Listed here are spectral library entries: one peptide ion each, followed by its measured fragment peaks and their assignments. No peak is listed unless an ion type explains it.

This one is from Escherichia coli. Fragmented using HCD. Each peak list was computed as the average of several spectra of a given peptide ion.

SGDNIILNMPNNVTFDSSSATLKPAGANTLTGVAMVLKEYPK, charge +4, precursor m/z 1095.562
(326.148,37.29) = PNN internal
(374.133,44.34) = b4
(407.231,19.13) = y3
(425.216,37.57) = PNNV internal
(459.223,49.79) = a5
(469.206,14.92) = b5-H2O
(470.191,70.31) = b5-NH3
(487.217,100.00) = b5
(536.274,12.77) = y4
(572.307,17.96) = a6
(582.291,15.06) = b6-H2O
(583.273,37.89) = b6-NH3
(600.302,52.69) = b6
(664.370,16.55) = y5
(668.370,14.51) = y12(2+)
(696.362,15.56) = b7-NH3
(713.387,25.52) = b7
(777.453,17.24) = y6
(810.404,28.78) = b8-NH3
(827.431,18.71) = b8
(941.447,20.13) = b9-NH3
(980.539,54.15) = y19(2+)
(1007.559,29.73) = y8
(1044.582,21.62) = y20(2+)
(1078.604,37.75) = y9
(1092.606,17.59) = y21-NH3(2+)
(1141.269,83.24) = y33(3+)
(1151.647,12.26) = y22(2+)
(1184.949,22.67) = y34(3+)
(1187.159,10.91) = y23(2+)
(1230.680,12.80) = y24(2+)
(1234.693,29.32) = y11
(1317.719,24.39) = y26(2+)
(1335.743,41.08) = y12
(1375.241,22.60) = y27(2+)
(1490.782,14.17) = y29-NH3(2+)
(1499.292,68.45) = y29(2+)
(1711.387,23.87) = y33(2+)
(1960.077,37.93) = y19
Conf.: 99%

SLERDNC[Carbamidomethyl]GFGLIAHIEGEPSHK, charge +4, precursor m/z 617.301
(171.113,9.87) = GL internal
(173.128,100.00) = a2
(185.128,11.57) = IA internal
(201.124,21.06) = b2
(209.103,14.64) = AH internal
(230.077,8.47) = DN internal
(251.150,9.11) = HI internal
(266.161,10.57) = y2-H2O
(284.170,12.47) = y2
(284.198,7.79) = GLI internal
(450.246,10.92) = y4-H2O
(468.257,46.37) = y4
(517.256,16.26) = y9(2+)
(601.300,7.25) = b5
(609.314,19.11) = y11(2+)
(654.320,18.27) = y6
(694.370,22.68) = y13(2+)
(715.337,20.90) = b6
(765.355,10.49) = y7-H2O
(767.901,10.62) = y14(2+)
(783.365,24.41) = y7
(896.448,26.31) = y8
(932.388,32.16) = b8
(1033.507,19.51) = y9
Conf.: 99%

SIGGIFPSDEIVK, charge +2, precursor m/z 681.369
(102.055,4.53) = imm. E
(120.081,36.91) = imm. F
(129.102,12.82) = y1-H2O
(130.087,7.86) = y1-NH3
(147.113,13.28) = y1
(173.128,100.00) = a2
(183.113,4.33) = b2-H2O
(201.124,21.77) = b2
(240.134,2.83) = b3-H2O
(246.181,5.61) = y2
(258.145,5.83) = b3
(282.109,2.29) = PSD-H2O internal
(287.172,3.14) = a4
(297.156,7.47) = b4-H2O
(300.119,9.11) = PSD internal
(315.167,12.68) = b4
(332.109,3.75) = SDE internal
(358.162,3.34) = DEI internal
(359.266,4.08) = y3
(394.214,2.87) = y7(2+)
(429.162,34.59) = PSDE internal
(445.191,2.47) = SDEI internal
(447.188,3.59) = FPSD internal
(488.309,5.57) = y4
(542.246,21.90) = PSDEI internal
(603.335,2.98) = y5
(641.315,6.23) = PSDEIV internal
(690.371,3.93) = y6
(787.420,27.51) = y7
(934.488,13.70) = y8
(1161.621,5.98) = y11
Conf.: 99%

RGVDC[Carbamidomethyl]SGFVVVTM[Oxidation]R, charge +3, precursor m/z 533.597
(120.081,100.00) = imm. F
(175.119,32.71) = y1
(359.203,16.54) = y3-CH4SO
(423.202,28.05) = y3
(428.221,13.66) = b4
(458.272,37.99) = y4-CH4SO
(522.269,53.12) = y4
(557.341,65.53) = y5-CH4SO
(621.338,59.28) = y5
(656.407,20.15) = y6-CH4SO
(720.403,21.59) = y6
(732.306,68.02) = b7
(851.383,22.08) = a8
(879.379,72.22) = b8
(950.454,16.63) = a9
(978.446,31.23) = b9
Conf.: 99%